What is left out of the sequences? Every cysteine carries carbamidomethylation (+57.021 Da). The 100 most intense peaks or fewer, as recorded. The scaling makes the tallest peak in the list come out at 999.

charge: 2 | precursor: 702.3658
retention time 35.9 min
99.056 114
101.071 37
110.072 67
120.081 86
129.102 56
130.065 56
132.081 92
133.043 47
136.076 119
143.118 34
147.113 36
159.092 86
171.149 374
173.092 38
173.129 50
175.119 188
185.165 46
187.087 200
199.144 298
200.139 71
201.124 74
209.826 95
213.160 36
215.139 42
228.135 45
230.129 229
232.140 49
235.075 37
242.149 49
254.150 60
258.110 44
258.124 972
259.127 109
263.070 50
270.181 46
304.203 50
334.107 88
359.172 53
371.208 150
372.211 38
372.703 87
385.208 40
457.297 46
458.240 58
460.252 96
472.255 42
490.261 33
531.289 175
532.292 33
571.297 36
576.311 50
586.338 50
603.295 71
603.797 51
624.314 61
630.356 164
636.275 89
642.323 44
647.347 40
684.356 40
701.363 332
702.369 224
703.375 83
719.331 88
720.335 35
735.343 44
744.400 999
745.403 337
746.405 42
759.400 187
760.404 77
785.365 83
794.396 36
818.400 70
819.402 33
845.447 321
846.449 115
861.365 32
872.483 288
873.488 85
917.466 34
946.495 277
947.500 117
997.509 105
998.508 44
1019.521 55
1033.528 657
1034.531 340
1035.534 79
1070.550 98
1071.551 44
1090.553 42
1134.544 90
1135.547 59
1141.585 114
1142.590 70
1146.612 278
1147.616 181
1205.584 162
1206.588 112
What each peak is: 175.119 = y1 | 576.311 = y6 | 647.347 = y7 | 744.400 = y8 | 372.703 = y8^2+ | 845.447 = y9 | 946.495 = y10 | 1033.528 = y11 | 1146.612 = y12 | 258.124 = b2 | 371.208 = b3 | 458.240 = b4 | 642.323 = b6-H2O | 230.129 = a2 | 702.369 = p^2+ | 173.129 = int LS-CO | 201.124 = int LS | 159.092 = immonium W | 259.127 = b2 iso1 | 372.211 = b3 iso1 | 745.403 = y8 iso1 | 746.405 = y8 iso2 | 846.449 = y9 iso1 | 947.500 = y10 iso1 | 1034.531 = y11 iso1 | 1035.534 = y11 iso2 | 1147.616 = y12 iso1
Top candidate: AWLSTTPAGSGTVR
Match probability: 0.99
PTMs: none
Matched intensity: 50%
Bond coverage: 8 of 13
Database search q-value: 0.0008

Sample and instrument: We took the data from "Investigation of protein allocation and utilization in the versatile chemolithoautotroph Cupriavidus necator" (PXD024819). This sample is of Cupriavidus necator H16 origin. Recorded for this sample: strain: H16 (DSM 428); genome: GCA_000009285.2; material: whole cells; setting: chemostat steady state; medium: minimal medium, ammonium limitation (fructose carbon source); dilution rate: 0.25 per hour. Peptides were generated by digestion with trypsin. Spectra were recorded on Q Exactive HF using HCD fragmentation.